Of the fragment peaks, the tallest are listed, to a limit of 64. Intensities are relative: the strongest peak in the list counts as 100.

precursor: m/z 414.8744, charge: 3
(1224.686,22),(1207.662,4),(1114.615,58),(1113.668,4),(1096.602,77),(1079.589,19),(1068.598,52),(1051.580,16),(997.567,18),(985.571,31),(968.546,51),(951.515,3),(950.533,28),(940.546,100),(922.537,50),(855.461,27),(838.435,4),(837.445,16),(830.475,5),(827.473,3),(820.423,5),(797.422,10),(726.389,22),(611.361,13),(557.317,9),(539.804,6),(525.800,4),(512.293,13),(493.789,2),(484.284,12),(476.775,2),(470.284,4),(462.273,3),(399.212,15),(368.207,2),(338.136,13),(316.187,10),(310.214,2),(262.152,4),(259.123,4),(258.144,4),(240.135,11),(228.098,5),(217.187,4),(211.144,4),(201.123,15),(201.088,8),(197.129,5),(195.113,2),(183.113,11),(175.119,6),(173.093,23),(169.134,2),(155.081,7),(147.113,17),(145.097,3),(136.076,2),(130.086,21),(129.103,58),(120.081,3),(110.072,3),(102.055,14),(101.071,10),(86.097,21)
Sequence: AEGSTADVLHSR (highly likely)
PTMs: none | Elemental formula: C50H83N17O20 | Monoisotopic mass: 1241.6000 Da | Mass error: +1.1 ppm | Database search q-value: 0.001 | Source protein: Intermembrane lipid transfer protein VPS13C (VPS13C, Q709C8) | Residues: 2694-2705 | Stretches of unproven order: A1-E2, G3-T5
What each peak is:
- L/I immonium, 86.10
- E immonium, 102.06
- H immonium, 110.07
- a2, 173.09
- y1, 175.12
- b2, 201.09
- y2, 262.15
- y3, 399.21
- y4, 512.29
- y5, 611.36
- y6, 726.39
- y7, 797.42

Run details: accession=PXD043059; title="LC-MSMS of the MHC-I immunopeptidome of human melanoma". The sample was obtained from Homo sapiens. Experimental condition: extract: MHC class I immunoprecipitated peptides. Proteolytic digestion was not part of the sample preparation. These spectra were measured on orbitrap.